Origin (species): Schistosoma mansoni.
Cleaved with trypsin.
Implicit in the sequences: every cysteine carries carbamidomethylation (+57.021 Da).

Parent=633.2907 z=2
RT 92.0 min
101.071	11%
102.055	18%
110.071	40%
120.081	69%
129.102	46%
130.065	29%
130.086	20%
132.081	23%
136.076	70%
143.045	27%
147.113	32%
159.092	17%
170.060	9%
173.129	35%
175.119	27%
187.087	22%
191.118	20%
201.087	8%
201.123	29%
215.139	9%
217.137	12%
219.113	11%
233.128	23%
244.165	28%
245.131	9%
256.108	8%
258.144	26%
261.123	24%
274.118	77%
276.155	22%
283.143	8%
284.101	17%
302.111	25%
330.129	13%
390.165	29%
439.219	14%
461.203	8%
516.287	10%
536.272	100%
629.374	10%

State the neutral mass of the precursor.
1264.567 Da, where the mass equals 2 times (m/z − 1.00728).

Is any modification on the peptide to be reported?
No modifications to list.

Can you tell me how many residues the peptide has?
10 residues in total.

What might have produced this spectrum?
DWEEAVPYEK
Confidence in the match: near certain, 98%

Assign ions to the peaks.
imm E 102.055, y1-H2O 129.102, y1-NH3 130.086, imm Y 136.076, y1 147.113, imm W 159.092, int EA 201.087, int PY-CO 233.128, y2-H2O 258.144, int PY 261.123, a2 274.118, y2 276.155, b2-H2O 284.101, b2 302.111, int EEA 330.129, int PYE 390.165, y3 439.219, y4 536.272

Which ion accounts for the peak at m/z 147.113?
Ion y1 is the peak at m/z 147.113: the last residue (K), charge 1+.

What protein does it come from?
Putative tropomodulin (G4VJX4), residues 81 to 90.

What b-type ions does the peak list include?
b2.

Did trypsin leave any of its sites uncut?
No, none.